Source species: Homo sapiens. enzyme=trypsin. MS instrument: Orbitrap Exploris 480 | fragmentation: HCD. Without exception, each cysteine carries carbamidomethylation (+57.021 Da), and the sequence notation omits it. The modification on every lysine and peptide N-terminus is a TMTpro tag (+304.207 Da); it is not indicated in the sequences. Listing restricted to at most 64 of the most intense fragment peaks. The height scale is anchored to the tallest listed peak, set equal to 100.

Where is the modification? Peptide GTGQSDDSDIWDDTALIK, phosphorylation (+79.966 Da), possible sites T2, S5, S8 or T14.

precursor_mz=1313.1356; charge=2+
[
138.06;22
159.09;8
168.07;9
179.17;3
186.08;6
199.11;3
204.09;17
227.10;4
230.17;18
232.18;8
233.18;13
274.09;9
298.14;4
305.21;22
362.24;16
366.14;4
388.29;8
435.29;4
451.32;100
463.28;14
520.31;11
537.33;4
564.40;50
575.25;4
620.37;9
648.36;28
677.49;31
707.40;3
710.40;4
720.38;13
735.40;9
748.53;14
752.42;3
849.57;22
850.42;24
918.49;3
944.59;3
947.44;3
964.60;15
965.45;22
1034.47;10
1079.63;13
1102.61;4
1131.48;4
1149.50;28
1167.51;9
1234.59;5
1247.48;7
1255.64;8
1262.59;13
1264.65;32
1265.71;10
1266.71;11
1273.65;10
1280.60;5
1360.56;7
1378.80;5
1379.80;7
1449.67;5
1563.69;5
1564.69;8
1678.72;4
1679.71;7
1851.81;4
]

S8 fits b5 at 735.40, b6 at 850.42 and b7 at 965.45; the alternative, S5, fails to. Agreement with b4 at 648.36, b6 at 850.42 and b7 at 965.45 is found for S8 but not for T2. Looking at y5 at 849.57, y6 at 964.60 and y7 at 1079.63, the match is with S8, not with T14. The modification is located at S8, i.e. GTGQSDDS(ph)DIWDDTALIK.

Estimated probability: 99%
Fragment matches: Imm-W = 159.09, whole tag = 305.21, b1 = 362.24, a2 = 435.29, y1 = 451.32, b2 = 463.28, b3 = 520.31, y2 = 564.40, a4 = 620.37, b4 = 648.36, y3 = 677.49, a5 = 707.40, b5 = 735.40, y4 = 748.53, y5 = 849.57, b6 = 850.42, b7-18 = 947.44, y6 = 964.60, b7 = 965.45, b8-98 = 1034.47, y7 = 1079.63, b9-98 = 1149.50, b9 = 1247.48, b10-98 = 1262.59, y8 = 1265.71, y8 M+1 = 1266.71, b10 = 1360.56, y9 = 1378.80, y9 M+1 = 1379.80, b12-98 = 1563.69, b12-98 M+1 = 1564.69, b13-98 = 1678.72, b13-98 M+1 = 1679.71